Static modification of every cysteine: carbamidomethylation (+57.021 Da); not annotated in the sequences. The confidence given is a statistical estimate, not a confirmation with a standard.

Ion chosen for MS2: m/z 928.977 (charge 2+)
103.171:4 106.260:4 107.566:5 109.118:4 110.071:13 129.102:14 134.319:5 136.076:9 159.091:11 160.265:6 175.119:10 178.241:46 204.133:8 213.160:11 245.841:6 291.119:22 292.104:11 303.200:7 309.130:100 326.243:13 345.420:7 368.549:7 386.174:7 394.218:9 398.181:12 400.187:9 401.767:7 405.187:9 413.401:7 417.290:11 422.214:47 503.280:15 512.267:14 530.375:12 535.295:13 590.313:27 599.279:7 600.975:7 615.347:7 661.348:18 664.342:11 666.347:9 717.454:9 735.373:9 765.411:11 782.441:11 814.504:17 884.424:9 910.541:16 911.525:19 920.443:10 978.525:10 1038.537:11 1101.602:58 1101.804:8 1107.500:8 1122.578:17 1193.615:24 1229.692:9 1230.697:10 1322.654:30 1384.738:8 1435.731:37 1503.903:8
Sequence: GNHIIEAGSGFLASGLEGK (prob. 99%)
Modifications: none | Theoretical neutral mass: 1855.9428 Da | Bond coverage: 10 of 18 | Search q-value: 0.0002 | Observed mass: 1855.939 Da
Annotated peaks: b3 = 309.13, b4 = 422.21, y15 = 1435.73, y14 = 1322.65, y6 = 590.31, y13 = 1193.62, b3-H2O = 291.12, y7 = 661.35, y12 = 1122.58, y5 = 503.28, y1-H2O = 129.10, imm H = 110.07, b5 = 535.30, b6 = 664.34, b3-NH3 = 292.10, y10 = 978.53, a4 = 394.22, b7 = 735.37, b4-NH3 = 405.19, y2 = 204.13

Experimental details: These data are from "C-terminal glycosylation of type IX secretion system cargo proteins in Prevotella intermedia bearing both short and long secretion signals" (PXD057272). Sample organism: Prevotella intermedia ATCC 25611 = DSM 20706. Experimental condition: strain: ATCC 25611; medium: brain-heart infusion and tryptic soy broth with hemin, vitamin K and cysteine; time: 24 h growth. Protease used: trypsin. Mass spectrometer: Orbitrap Fusion Lumos. Fragmentation method: HCD.